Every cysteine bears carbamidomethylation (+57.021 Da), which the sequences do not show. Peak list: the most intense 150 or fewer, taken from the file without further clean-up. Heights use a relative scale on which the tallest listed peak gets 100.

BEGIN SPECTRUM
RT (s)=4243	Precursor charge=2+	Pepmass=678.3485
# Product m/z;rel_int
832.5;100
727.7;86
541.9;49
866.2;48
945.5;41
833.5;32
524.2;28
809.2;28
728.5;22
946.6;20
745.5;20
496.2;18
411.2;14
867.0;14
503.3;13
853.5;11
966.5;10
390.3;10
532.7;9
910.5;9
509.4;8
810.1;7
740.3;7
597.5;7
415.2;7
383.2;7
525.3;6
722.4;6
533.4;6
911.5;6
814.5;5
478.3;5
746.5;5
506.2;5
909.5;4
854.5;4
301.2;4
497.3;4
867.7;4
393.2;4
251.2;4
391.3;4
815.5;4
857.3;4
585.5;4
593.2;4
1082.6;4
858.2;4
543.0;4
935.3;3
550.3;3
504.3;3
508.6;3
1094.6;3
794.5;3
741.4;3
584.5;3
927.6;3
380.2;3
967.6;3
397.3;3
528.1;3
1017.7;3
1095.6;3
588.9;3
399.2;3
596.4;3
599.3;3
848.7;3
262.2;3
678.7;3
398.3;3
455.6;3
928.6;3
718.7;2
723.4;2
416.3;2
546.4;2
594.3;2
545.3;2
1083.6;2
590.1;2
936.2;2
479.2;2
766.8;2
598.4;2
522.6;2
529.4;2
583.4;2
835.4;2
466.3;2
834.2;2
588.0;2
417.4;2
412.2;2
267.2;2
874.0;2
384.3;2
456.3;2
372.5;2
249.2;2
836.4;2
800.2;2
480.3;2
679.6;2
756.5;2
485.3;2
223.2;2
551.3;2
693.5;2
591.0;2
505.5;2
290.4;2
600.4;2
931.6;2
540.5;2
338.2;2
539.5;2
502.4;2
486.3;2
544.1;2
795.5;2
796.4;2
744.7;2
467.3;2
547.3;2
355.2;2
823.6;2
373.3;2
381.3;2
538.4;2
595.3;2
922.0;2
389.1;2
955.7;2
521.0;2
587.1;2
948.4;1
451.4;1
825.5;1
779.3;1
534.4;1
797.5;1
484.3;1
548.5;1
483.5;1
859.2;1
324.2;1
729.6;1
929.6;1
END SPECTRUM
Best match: SGEHLSELIQSR (secure)
Modifications: none
Chemical formula: C56H94N18O21
Error: -1.2 ppm
Cleavages seen: 8 of 11
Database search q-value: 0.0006
Protein: Type I restriction enzyme endonuclease subunit (hsdR, Q6MH63)
Position in protein: 400-411
Species: Bdellovibrio bacteriovorus
Neutral mass: 1354.682 Da
Order not fixed by the main ion series: S1-E3, S11-R12
Ion assignments: 262.2 y2 +SR | 390.3 y3 +Q | 503.3 y4 +I | 745.5 y6 +EL | 832.5 y7 +S | 945.5 y8 +L | 1082.6 y9 +H | 541.9 y9(2+) | 411.2 b4 | 524.2 b5 +L | 740.3 b7 +SE | 853.5 b8 +L | 966.5 b9 +I | 1094.6 b10 +Q | 814.5 y7-H2O | 393.2 b4-H2O | 506.2 b5-H2O | 722.4 b7-H2O | 835.4 b8-H2O | 383.2 a4 | 496.2 a5 | 412.2 b4 iso1 | 504.3 y4 iso1 | 525.3 b5 iso1 | 723.4 b7-H2O iso1 | 741.4 b7 iso1 | 746.5 y6 iso1 | 833.5 y7 iso1 | 854.5 b8 iso1 | 946.6 y8 iso1 | 967.6 b9 iso1 | 1083.6 y9 iso1 | 1095.6 b10 iso1

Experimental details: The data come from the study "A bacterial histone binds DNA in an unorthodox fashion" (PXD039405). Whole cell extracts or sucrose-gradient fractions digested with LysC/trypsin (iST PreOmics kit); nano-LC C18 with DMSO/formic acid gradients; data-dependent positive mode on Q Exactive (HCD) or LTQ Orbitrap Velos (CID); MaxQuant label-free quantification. Sample details: organism: Bdellovibrio bacteriovorus; material: cells; extract: sucrose gradient top fraction (soluble cytosolic proteins); method: LTQ Orbitrap Velos, CID, 120 min stepped gradient. The protein sample was treated with trypsin for digestion. Which fragmentation method? CID. The fragment scans are low resolution (about ±0.5 m/z).